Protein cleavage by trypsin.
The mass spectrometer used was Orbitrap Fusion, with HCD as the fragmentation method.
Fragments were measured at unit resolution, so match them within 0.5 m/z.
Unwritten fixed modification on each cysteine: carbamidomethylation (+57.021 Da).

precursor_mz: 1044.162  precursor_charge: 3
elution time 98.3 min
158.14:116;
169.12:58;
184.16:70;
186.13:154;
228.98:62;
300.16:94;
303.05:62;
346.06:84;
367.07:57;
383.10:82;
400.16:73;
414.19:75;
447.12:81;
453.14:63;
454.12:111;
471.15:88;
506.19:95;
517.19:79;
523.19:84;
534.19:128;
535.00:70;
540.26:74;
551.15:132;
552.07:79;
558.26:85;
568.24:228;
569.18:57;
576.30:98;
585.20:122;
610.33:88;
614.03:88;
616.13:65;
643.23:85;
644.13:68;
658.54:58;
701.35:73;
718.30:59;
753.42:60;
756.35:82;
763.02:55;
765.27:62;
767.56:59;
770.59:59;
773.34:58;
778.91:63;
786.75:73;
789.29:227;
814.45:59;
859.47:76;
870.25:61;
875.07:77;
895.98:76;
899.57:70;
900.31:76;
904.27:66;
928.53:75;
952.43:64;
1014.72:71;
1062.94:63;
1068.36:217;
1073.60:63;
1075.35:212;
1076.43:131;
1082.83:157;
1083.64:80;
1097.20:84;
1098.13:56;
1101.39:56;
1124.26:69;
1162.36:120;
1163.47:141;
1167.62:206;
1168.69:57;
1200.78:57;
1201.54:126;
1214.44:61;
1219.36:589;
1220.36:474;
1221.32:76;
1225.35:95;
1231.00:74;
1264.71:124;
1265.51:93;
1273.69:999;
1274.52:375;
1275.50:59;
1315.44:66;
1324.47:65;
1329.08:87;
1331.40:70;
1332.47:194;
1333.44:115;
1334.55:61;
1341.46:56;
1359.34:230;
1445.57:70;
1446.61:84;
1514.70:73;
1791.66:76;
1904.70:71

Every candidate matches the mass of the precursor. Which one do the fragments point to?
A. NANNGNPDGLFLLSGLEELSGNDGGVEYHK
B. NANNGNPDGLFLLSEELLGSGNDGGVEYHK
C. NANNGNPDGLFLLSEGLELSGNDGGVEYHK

B

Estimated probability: 0.99
Matched peaks:
1273.69 → y24 2+
1219.36 → y12
1220.36 → y12 iso1
1359.34 → y26 2+
568.24 → b6-NH3
789.29 → y7
1075.35 → y10
1167.62 → y22 2+
1332.47 → y13
1082.83 → y20 2+
186.13 → b2
1076.43 → y10 iso1
1201.54 → y12-H2O
1264.71 → y24-H2O 2+
585.20 → b6
1162.36 → y11
158.14 → a2
1333.44 → y13 iso1
454.12 → b5-NH3
576.30 → y4
1225.35 → y23 2+
300.16 → b3
610.33 → y12 2+
471.15 → b5
558.26 → y4-H2O
447.12 → y3
895.98 → y17 2+
414.19 → b4
1445.57 → y14
904.27 → y8
1315.44 → y13-NH3
952.43 → y18 2+
569.18 → b6-NH3 iso1